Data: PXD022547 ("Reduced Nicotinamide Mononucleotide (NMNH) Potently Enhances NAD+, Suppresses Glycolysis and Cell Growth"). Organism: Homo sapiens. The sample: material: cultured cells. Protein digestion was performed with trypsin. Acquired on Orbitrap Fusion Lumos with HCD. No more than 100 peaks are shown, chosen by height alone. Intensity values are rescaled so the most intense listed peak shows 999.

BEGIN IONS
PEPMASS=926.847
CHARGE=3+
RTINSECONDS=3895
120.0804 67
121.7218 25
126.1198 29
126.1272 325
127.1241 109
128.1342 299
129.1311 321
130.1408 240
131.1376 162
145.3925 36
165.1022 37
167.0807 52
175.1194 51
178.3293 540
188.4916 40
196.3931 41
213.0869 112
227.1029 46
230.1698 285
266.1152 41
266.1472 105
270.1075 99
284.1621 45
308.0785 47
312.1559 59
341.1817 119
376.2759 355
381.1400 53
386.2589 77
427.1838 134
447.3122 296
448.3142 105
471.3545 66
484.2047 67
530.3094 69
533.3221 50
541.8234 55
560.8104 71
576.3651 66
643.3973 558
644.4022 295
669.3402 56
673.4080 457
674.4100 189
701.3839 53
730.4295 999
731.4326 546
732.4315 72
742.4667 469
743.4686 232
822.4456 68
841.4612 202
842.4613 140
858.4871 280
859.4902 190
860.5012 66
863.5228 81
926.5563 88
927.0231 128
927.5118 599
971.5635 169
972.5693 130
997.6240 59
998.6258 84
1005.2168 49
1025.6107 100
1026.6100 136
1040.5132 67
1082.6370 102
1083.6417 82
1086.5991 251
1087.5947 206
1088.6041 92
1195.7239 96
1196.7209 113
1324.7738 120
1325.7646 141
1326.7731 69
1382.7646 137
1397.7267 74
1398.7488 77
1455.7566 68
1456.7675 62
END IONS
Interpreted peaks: 126.12 [reporter ion], 126.13 [reporter ion], 127.12 [reporter ion], 128.13 [reporter ion], 129.13 [reporter ion], 130.14 [reporter ion], 131.14 [reporter ion], 213.09 [int PD], 227.10 [int PE], 230.17 [intact tag], 266.15 [int VPS-H2O], 270.11 [int GPD], 284.16 [int VPS], 312.16 [int DVP], 341.18 [int PSVG], 376.28 [y1], 427.18 [int PDVD], 447.31 [y2], 448.31 [y2 M+1], 530.31 [int K[TMT6plex]GD], 541.82 [b9^2], 643.40 [b4], 644.40 [b4 M+1], 673.41 [y4], 674.41 [y4 M+1], 730.43 [y5], 731.43 [y5 M+1], 732.43 [y5 M+2], 742.47 [b5], 743.47 [b5 M+1], 841.46 [y6-NH3], 842.46 [y6-NH3 M+1], 858.49 [y6], 859.49 [y6 M+1], 860.50 [y6 M+2], 971.56 [y7], 972.57 [y7 M+1], 997.62 [a8], 1025.61 [b8], 1082.64 [b9], 1083.64 [b9 M+1], 1086.60 [y8], 1087.59 [y8 M+1], 1088.60 [y8 M+2], 1195.72 [b10], 1196.72 [b10 M+1], 1324.77 [b11]
Interpretation: IK[TMT6plex]GDVPSVGLEGPDVDLQGPEAK[TMT6plex] (high)
PTMs: a TMT 6/10/11-plex tag on K2 and a TMT 6/10/11-plex tag on K23; Calculated monoisotopic mass: 2777.5217 Da; Bond coverage: 13 of 22; Source protein: Neuroblast differentiation-associated protein AHNAK (AHNAK, Q09666); Taxon: Homo sapiens; Observed mass: 2777.519 Da